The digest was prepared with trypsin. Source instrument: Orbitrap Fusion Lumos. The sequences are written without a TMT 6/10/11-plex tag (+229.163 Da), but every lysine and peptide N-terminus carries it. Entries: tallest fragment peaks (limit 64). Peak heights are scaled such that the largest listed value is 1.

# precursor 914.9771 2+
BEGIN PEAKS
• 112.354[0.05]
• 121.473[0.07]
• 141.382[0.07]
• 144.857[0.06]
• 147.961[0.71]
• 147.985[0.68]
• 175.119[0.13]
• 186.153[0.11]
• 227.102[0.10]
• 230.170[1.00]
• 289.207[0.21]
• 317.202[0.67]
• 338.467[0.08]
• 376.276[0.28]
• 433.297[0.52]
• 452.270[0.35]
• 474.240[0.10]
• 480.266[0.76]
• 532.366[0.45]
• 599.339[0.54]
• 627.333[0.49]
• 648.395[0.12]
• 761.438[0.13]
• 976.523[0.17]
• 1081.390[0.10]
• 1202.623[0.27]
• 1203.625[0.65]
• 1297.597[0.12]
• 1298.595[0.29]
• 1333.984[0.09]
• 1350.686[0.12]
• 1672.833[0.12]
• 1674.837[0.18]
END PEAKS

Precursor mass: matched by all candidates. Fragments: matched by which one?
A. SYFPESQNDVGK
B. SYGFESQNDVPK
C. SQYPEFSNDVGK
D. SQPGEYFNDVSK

SYFPESQNDVGK, option A.

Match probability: 99%
What each peak is: 227.102 int(PE), 230.170 cleaved tag, 289.207 a1, 317.202 b1, 376.276 y1, 433.297 y2, 452.270 a2, 480.266 b2, 532.366 y3, 599.339 a3, 627.333 b3, 761.438 y5, 976.523 y7, 1202.623 y9, 1297.597 b9